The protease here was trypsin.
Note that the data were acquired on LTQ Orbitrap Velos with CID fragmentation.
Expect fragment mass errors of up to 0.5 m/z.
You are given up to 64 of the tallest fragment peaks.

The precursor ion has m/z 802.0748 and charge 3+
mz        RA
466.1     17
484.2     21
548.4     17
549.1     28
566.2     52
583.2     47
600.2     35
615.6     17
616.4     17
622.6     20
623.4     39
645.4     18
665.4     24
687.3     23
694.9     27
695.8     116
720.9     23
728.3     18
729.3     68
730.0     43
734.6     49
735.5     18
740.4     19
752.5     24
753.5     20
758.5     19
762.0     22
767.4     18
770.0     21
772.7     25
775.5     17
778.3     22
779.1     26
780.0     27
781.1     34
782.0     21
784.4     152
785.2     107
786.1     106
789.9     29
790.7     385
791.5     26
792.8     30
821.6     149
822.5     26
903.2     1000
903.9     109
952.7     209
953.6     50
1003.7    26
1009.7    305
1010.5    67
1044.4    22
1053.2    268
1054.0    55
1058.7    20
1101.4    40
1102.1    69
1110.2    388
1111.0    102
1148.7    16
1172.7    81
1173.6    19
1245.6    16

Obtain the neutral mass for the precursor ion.
It is 2403.203 Da, since (m/z − 1.00728) × 3 gives that value.

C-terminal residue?
Lysine, symbol K.

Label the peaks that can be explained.
1003.7 → y9
665.4 → y12(2+) +VNL
821.6 → y15(2+) +AIQ
903.2 → y16(2+) +Y
952.7 → y17(2+) +V
1009.7 → y18(2+) +N
1053.2 → y19(2+) +S
1110.2 → y20(2+) +N
600.2 → b6
484.2 → b5-NH3
583.2 → b6-NH3

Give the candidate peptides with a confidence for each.
ANNSNVYAIQVNLDKDNLEAAK
Certainty: high

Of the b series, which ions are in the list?
b6.

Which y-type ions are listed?
y9, y12, y15, y16, y17, y18, y19 and y20.